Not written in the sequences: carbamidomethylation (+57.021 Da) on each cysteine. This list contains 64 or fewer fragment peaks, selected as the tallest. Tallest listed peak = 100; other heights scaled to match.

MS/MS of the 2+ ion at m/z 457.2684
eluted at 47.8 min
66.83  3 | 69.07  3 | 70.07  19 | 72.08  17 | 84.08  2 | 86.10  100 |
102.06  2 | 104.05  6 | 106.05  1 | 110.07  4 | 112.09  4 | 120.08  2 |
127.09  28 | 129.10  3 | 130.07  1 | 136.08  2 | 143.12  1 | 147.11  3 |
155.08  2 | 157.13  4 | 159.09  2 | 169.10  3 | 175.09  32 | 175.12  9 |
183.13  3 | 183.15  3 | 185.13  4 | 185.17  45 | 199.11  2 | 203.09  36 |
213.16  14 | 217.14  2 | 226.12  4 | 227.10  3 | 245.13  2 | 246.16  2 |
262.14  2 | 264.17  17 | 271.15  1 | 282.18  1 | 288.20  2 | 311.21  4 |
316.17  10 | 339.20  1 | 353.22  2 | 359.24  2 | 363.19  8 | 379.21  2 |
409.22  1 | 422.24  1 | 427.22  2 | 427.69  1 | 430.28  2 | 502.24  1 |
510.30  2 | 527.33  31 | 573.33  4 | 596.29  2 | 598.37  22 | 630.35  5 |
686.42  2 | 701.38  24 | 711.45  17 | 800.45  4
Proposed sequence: AMIAPALAR [99%]
PTMs: none | Share of listed intensity explained: 60% | Bond coverage: 7 of 8 | Residues whose order the peaks leave open: A1-M2
Fragment matches: 70.07 is immonium P | 86.10 is immonium L/I | 104.05 is immonium M | 112.09 is immonium R-NH3 | 157.13 is internal IA-CO | 169.10 is internal AP | 175.09 is a2 | 175.12 is y1 | 185.13 is internal IA | 203.09 is b2 | 217.14 is internal MI-CO | 245.13 is internal MI | 246.16 is y2 | 264.17 is y5^2 | 282.18 is internal IAP | 316.17 is b3 | 353.22 is internal IAPA | 359.24 is y3 | 430.28 is y4 | 510.30 is y5-NH3 | 527.33 is y5 | 598.37 is y6 | 711.45 is y7

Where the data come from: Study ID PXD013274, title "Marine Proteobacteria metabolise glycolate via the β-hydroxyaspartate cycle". Sample origin: Paracoccus denitrificans PD1222. Experimental condition: strain: PD1222; material: cells; time: mid-exponential phase; extract: SDS lysate, tryptic peptides (SP3). For digestion, trypsin was used. Mass spectrometer used: Q Exactive.